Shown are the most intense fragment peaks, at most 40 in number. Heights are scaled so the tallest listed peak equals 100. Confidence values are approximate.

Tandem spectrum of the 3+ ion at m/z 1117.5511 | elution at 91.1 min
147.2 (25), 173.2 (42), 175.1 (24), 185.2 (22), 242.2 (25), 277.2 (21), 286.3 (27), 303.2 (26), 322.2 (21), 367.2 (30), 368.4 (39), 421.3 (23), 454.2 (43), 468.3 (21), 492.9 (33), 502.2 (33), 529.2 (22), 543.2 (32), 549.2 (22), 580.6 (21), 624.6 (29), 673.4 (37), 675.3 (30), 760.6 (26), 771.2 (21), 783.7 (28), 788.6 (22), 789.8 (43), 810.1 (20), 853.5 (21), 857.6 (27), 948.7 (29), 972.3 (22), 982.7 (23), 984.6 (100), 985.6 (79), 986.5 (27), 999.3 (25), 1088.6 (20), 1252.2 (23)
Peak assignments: y1 (147.2); y2 (303.2); y6 (673.4); y7 (788.6); y9 (984.6); y9^2 (492.9); b2 (173.2); b3 (286.3); b5 (543.2); y9 13C (985.6)
Interpretation: TALQEAGIDYDSADASFQPSVTVPVDLEGARK
Certainty: 90%
Other possibilities: none close
Chemical formula: C145H228N38O53 | Theoretical neutral mass: 3349.6314 Da | Precursor mass error: +0.0 ppm | Matched intensity: 35% | Bonds covered: 8 of 31 | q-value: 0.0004 | From protein: Probable transcriptional regulatory protein MSMEG_2940/MSMEI_2866 (MSMEG_2940, A0QWH1) | Protein positions: 186-217

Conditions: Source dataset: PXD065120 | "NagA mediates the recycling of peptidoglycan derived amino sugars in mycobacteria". The sample was sourced from Mycolicibacterium smegmatis. The sample: material: whole cells; medium: Middlebrook 7H9; time: mid-exponential phase (OD600 0.8); genotype: wild type. Peptides were produced with trypsin as the protease. Data were collected on Orbitrap Fusion. Fragment m/z values are accurate only to about 0.5.